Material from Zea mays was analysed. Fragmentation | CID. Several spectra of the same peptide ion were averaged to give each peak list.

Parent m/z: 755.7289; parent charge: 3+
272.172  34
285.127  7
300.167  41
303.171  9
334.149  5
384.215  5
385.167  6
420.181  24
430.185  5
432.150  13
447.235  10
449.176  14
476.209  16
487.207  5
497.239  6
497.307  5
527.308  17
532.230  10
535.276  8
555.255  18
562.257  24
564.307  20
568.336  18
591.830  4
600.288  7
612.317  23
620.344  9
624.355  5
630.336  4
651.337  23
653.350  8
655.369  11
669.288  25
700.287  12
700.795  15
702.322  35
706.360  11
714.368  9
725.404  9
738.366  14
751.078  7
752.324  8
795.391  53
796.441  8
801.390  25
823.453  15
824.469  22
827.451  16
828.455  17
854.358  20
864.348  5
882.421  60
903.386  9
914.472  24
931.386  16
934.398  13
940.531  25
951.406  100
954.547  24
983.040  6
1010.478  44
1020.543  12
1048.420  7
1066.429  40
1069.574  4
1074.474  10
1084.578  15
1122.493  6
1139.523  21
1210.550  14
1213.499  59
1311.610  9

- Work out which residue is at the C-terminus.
  The residue is arginine (R).

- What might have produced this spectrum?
  AAAVAALSSVLTAEQSGSSEFLR [very high]

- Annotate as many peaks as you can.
  b5 (384.215); TAEQ internal (430.185); y4 (564.307); b7 (568.336); y5 (651.337); b8 (655.369); y6 (738.366); y7 (795.391); b10-H2O (823.453); y8 (882.421); b11 (954.547); y9 (1010.478); y10-NH3 (1122.493); y10 (1139.523); y11 (1210.550); y12 (1311.610)